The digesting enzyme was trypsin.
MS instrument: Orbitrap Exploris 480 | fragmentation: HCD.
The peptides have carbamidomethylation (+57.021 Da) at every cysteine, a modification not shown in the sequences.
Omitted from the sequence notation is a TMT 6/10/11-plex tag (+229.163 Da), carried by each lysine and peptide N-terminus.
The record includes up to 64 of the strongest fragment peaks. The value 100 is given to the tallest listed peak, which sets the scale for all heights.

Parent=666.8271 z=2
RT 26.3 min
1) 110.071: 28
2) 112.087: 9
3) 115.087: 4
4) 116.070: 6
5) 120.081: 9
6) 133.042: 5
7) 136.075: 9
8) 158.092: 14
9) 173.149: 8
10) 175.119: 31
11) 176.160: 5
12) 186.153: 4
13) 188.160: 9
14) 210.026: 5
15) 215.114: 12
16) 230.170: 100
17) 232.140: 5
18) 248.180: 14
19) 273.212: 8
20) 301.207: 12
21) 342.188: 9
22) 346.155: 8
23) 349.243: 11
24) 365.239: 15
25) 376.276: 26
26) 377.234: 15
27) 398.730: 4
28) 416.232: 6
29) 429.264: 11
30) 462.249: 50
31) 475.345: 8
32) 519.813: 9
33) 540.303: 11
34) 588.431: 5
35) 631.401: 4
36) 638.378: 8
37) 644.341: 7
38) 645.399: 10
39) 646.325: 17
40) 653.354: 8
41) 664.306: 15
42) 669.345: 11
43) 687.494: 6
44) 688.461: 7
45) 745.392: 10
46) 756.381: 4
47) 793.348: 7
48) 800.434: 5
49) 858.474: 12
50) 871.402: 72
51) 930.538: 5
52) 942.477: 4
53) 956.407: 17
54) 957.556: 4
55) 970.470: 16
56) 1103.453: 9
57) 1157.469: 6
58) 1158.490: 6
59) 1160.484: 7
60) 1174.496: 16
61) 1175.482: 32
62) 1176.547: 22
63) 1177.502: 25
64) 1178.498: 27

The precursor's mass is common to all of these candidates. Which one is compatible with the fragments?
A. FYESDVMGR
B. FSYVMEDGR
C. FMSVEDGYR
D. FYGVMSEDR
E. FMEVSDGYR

A, i.e. FYESDVMGR. b and y ions that find a matching peak: 12 for A, 4 for B, 3 for C, 5 for D and 3 for E.

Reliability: 0.99
Ion assignments:
| m/z | ion |
|---|---|
| 112.087 | Imm-R-NH3 |
| 120.081 | Imm-F |
| 136.075 | Imm-Y |
| 158.092 | y(1)-NH3 |
| 175.119 | y(1) |
| 215.114 | y(2)-NH3 |
| 230.170 | cleaved tag |
| 232.140 | y(2) |
| 346.155 | y(3)-NH3 |
| 349.243 | a(1) |
| 377.234 | b(1) |
| 462.249 | y(4) |
| 540.303 | b(2) |
| 664.306 | y(6) |
| 669.345 | b(3) |
| 756.381 | b(4) |
| 793.348 | y(7) |
| 871.402 | b(5) |
| 942.477 | a(6) |
| 956.407 | y(8) |
| 970.470 | b(6) |